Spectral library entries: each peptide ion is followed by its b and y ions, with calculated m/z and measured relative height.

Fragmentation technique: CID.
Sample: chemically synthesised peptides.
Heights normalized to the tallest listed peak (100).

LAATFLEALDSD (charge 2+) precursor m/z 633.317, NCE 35
	185.128[1] (b2)
	221.077[10] (y2)
	256.166[2] (b3)
	336.104[34] (y3)
	357.213[7] (b4)
	449.188[22] (y4)
	504.282[16] (b5)
	520.225[86] (y5)
	617.366[57] (b6)
	649.268[41] (y6)
	746.408[100] (b7)
	762.352[21] (y7)
	817.445[32] (b8)
	909.420[11] (y8)
	930.529[99] (b9)
	1010.468[6] (y9)
	1045.556[27] (b10)
	1081.505[3] (y10)
	1132.589[9] (b11)

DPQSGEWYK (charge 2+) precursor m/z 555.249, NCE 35
	213.087[8] (b2)
	310.176[16] (y2)
	313.153[2] (y4++)
	341.146[11] (b3)
	385.179[2] (y6++)
	428.178[25] (b4)
	449.209[19] (y7++)
	485.199[3] (b5)
	496.255[22] (y3)
	497.735[75] (y8++)
	614.242[9] (b6)
	625.298[9] (y4)
	682.320[67] (y5)
	769.352[100] (y6)
	800.321[10] (b7)
	897.410[24] (y7)
	963.384[14] (b8)

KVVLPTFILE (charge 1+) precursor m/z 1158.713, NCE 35
	374.229[1] (y3)
	440.323[5] (b4)
	537.376[1] (b5)
	638.424[4] (b6)
	719.397[45] (y6)
	785.492[32] (b7)
	832.482[20] (y7)
	898.576[92] (b8)
	931.550[2] (y8)
	1011.660[100] (b9)
	1030.618[2] (y9)